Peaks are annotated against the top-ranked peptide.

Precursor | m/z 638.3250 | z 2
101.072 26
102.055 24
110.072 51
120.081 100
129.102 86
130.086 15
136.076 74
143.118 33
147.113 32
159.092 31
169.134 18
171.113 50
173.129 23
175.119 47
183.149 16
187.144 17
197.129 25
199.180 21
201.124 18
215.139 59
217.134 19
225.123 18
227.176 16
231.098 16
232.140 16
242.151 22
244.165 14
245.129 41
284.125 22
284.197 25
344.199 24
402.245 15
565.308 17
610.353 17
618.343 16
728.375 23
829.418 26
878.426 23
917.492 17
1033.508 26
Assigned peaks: 175.119 = y1 | 232.140 = y2 | 402.245 = y4 | 565.308 = y5 | 728.375 = y6 | 829.418 = y7 | 1033.508 = y9 | 225.123 = b2-H2O | 102.055 = a1 | 215.139 = a2 | 120.081 = immonium F | 136.076 = immonium Y
ID: ELGFTYYGIGR, 0.99
Modifications: none; Monoisotopic mass: 1274.6295 Da; Matched intensity: 38%; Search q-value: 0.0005; Residues the ladder does not order: E1-L2, G3-F4, G8-I9

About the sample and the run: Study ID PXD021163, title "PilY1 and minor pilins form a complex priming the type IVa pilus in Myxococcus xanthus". The biological material was derived from Myxococcus xanthus DK 1622. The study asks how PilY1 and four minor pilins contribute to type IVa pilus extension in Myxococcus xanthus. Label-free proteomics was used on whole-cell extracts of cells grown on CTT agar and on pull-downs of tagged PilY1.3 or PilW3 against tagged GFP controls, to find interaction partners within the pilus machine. The sample: strain: DK1622 derivative. The proteins had been digested by trypsin. Spectra from Q Exactive.